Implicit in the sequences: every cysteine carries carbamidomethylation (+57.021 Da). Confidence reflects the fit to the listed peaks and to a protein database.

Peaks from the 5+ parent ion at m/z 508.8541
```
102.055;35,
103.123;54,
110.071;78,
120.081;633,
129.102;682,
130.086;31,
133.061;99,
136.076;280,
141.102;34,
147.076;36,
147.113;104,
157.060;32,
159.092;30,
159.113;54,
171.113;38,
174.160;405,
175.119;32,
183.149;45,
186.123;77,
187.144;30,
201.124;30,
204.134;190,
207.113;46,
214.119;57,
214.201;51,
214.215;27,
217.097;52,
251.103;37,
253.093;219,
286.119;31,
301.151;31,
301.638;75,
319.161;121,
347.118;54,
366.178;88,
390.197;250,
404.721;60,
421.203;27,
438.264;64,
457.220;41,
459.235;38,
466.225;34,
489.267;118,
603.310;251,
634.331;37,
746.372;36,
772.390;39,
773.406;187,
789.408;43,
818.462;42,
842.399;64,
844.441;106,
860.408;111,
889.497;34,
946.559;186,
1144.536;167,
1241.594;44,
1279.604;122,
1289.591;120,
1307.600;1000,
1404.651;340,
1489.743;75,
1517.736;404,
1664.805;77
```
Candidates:
1. DHLGKPTHEEYPIFSSVNVADGK: 99%
Modified residues: none
Chemical formula: C113H170N30O37
Cleavages seen: 14 of 22
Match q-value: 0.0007
Peak annotations:
ion	m/z
immonium E	102.055
immonium H	110.071
immonium F	120.081
y(1)-H2O	129.102
y(1)-NH3	130.086
immonium Y	136.076
y(1)	147.113
LG internal	171.113
y(2)-H2O	186.123
y(2)	204.134
VN internal	214.119
b(2)	253.093
y(3)-H2O	301.151
y(3)	319.161
b(3)	366.178
y(4)	390.197
y(5)	489.267
y(6)	603.310
y(8)-NH3	772.390
y(8)	789.408
b(10)	1144.536
a(11)	1279.604
b(11)-H2O	1289.591
b(11)	1307.600
b(12)	1404.651
a(13)	1489.743
b(13)	1517.736
b(14)	1664.805

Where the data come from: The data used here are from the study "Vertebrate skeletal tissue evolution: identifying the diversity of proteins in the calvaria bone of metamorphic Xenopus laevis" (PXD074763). The sample derives from Xenopus laevis. Proteins were digested with trypsin. Data were collected on Q Exactive HF-X. Multiply charged fragments may be listed at their singly charged m/z, since the data were charge-deconvoluted.